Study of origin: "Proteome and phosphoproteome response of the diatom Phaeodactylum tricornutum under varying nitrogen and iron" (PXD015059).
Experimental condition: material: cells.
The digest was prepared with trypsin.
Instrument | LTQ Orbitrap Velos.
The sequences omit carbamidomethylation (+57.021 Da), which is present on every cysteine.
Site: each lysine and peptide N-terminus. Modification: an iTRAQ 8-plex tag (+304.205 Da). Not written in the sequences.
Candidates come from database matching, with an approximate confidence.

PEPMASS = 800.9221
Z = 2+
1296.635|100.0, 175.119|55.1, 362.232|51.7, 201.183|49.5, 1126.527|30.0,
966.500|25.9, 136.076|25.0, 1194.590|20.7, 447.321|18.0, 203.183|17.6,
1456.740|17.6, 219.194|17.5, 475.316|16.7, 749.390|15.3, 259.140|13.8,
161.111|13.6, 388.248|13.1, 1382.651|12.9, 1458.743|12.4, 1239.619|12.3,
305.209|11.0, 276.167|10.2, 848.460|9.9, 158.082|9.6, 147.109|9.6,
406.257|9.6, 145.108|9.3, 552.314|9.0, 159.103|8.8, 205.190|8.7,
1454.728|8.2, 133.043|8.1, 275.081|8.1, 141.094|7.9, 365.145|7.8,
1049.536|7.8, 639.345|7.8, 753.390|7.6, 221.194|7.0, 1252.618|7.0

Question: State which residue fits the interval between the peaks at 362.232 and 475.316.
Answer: Subtraction gives 113.084, which matches the residue mass of leucine or isoleucine (L/I) (113.084).

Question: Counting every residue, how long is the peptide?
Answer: It has 12 residues.

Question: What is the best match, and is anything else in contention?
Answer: GLCGGVNSYITR 99%

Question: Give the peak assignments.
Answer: 175.119 -> y(1) | 276.167 -> y(2) | 552.314 -> y(4) | 639.345 -> y(5) | 753.390 -> y(6) | 966.500 -> y(9) | 1126.527 -> y(10) | 1239.619 -> y(11) | 362.232 -> b(1) | 475.316 -> b(2) | 749.390 -> b(5) | 848.460 -> b(6) | 1049.536 -> b(8) | 259.140 -> y(2)-NH3 | 1194.590 -> b(9)-H2O | 447.321 -> a(2) | 275.081 -> internal CGG | 365.145 -> internal NSY | 133.043 -> C(cam) immonium | 136.076 -> Y immonium

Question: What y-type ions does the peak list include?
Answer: y1, y2, y4, y5, y6, y9, y10 and y11.